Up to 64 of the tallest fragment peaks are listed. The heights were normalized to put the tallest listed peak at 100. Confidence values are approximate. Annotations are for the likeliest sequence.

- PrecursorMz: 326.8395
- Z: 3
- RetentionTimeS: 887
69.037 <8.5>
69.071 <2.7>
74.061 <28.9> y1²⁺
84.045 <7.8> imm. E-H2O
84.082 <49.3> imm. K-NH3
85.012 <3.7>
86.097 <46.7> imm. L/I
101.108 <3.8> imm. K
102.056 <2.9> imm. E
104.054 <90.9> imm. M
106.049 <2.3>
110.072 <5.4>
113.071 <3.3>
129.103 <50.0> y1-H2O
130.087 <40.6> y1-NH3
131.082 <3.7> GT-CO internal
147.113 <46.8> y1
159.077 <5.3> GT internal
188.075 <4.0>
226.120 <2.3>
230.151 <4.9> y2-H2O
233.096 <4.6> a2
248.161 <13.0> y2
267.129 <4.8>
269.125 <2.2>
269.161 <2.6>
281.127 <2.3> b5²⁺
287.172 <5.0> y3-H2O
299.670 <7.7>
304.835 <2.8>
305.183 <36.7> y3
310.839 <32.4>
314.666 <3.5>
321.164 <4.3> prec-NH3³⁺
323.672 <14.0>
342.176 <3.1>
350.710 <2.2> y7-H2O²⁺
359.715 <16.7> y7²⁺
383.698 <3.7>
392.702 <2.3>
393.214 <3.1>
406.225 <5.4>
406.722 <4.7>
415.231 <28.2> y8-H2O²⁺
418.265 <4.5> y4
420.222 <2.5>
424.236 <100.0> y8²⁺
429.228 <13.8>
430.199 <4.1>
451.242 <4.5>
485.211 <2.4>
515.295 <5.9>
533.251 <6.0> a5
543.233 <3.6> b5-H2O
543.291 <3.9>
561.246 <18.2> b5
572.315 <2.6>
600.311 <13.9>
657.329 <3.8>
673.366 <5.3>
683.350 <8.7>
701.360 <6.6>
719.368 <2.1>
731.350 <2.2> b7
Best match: MERGSIGTK
Confidence: 0.99
Other contenders: none
Modifications: none; Elemental formula: C39H71N13O14S; Calculated monoisotopic mass: 977.4964 Da; Precursor mass error: +0.3 ppm; Share of listed intensity explained: 75%; Bonds covered: 6 of 8; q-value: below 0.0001; From protein: Sterol carrier protein 2 (Scp2, P32020); Location: 124-132; Protein's organism: Mus musculus; Precursor neutral mass: 977.497 Da; Order not shown by the fragments: R3-S5

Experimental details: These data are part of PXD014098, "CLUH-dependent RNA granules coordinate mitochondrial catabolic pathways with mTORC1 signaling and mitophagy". The sample was sourced from Mus musculus. Sample details: material: primary hepatocytes; genotype: liver-specific Cluh knockout. Proteolytic enzyme: trypsin. Instrument: Q Exactive; fragmentation: HCD.